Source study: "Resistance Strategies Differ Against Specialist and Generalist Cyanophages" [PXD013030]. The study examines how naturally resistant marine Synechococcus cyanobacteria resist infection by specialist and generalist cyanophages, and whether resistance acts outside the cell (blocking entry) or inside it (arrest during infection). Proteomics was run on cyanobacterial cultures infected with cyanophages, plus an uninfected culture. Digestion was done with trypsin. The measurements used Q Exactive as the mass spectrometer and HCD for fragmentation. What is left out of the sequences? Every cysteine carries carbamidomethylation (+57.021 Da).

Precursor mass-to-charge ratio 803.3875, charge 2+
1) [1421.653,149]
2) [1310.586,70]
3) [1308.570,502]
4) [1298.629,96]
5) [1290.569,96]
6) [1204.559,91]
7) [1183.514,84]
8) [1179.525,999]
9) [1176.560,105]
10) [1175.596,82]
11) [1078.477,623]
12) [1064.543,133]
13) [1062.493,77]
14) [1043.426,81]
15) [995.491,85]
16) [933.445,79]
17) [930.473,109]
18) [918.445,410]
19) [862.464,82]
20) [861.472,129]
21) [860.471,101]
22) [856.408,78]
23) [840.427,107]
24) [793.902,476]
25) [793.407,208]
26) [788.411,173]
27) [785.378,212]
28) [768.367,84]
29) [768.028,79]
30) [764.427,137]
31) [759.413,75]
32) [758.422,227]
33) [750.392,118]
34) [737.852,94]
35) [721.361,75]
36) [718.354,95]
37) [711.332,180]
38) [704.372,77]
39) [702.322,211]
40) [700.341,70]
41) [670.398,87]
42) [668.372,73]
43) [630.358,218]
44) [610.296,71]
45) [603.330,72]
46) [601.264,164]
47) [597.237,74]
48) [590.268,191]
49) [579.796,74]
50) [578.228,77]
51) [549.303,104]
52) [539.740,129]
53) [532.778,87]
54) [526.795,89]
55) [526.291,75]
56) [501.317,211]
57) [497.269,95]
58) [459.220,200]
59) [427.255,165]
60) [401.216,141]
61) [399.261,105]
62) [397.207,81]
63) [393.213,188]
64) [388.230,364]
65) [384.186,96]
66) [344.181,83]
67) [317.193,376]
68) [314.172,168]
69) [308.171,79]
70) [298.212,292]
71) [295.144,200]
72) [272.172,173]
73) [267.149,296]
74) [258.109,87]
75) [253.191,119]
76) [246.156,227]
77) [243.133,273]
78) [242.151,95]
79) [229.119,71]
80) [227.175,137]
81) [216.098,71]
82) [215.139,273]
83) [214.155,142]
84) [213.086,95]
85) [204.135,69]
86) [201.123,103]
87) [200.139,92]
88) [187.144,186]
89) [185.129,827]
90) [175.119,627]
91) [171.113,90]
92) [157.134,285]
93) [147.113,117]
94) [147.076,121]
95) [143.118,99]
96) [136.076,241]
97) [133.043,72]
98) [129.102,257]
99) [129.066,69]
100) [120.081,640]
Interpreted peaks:
imm. C(cam)	133.04
a2+	157.13
y1+	175.12
b2+	185.13
int(LE-CO)	215.14
int(LE)	243.13
y2+	246.16
int(QE)	258.11
b3+	298.21
int(ALE)	314.17
y3+	317.19
int(LET)	344.18
y4+	388.23
a4+	399.26
b4+	427.26
y5+	501.32
y9++	539.74
y10++	590.27
y6+	630.36
y12-H2O++	702.32
y12++	711.33
y7+	758.42
y8+	918.45
y9+	1078.48
y10+	1179.53
y11-H2O+	1290.57
y11+	1308.57
y12+	1421.65
Peptide candidates:
1) IALETCCQELAAAR (confidence 99%)
Formula: C65H112N20O23S2
Precursor error: -2.9 ppm
Bonds covered: 12 of 13
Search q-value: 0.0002
Stretches of unproven order: I1-A2